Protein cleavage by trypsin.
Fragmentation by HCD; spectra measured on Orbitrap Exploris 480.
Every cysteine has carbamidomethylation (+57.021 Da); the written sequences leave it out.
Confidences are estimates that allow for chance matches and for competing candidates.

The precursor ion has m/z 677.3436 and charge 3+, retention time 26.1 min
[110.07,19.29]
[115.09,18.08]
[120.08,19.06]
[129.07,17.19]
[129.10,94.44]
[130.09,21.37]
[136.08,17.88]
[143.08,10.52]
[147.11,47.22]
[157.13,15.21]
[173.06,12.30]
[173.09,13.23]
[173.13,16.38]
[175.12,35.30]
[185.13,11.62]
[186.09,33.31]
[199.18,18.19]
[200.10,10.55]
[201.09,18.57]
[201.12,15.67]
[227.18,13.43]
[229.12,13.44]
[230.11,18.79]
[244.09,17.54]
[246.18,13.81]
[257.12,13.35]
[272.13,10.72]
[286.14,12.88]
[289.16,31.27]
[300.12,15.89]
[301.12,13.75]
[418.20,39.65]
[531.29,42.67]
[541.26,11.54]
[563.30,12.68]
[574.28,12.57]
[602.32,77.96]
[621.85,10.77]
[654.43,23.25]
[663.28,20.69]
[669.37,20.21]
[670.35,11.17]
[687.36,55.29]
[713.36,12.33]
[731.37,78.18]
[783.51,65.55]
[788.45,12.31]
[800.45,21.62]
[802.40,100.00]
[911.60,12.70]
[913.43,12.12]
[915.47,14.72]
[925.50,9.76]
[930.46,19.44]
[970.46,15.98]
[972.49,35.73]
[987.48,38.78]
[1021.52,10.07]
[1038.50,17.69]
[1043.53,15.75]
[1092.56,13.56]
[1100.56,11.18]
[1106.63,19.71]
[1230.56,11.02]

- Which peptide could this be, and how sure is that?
  KENTTIIDGAGQAEAIENR (very high, 99%)

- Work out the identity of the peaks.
  129.07 (int(GA)), 157.13 (int(AI-CO)), 173.06 (int(DG)), 173.09 (int(AE-CO)), 175.12 (y1), 185.13 (int(AI)), 186.09 (int(GQ)), 199.18 (int(II-CO)), 200.10 (int(QA)), 201.09 (int(AE)), 201.12 (int(ID-CO)), 227.18 (int(II)), 229.12 (int(ID)), 244.09 (int(EN)), 257.12 (int(AGQ)), 286.14 (int(IDG)), 289.16 (y2), 418.20 (y3), 531.29 (y4), 574.28 (b5), 602.32 (y5), 687.36 (b6), 713.36 (y6-H2O), 731.37 (y6), 800.45 (b7), 802.40 (y7), 913.43 (y8-NH3), 915.47 (b8), 930.46 (y8), 970.46 (y9-NH3), 972.49 (b9), 987.48 (y9), 1043.53 (b10), 1100.56 (b11), 1230.56 (y12)

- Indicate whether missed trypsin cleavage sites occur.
  The chain stayed uncut after K1, which makes 1.

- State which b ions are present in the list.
  b5, b6, b7, b8, b9, b10 and b11.

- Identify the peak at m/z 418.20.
  m/z 418.20 is assigned as y3, that is, the last 3 residues (ENR), charge 1+.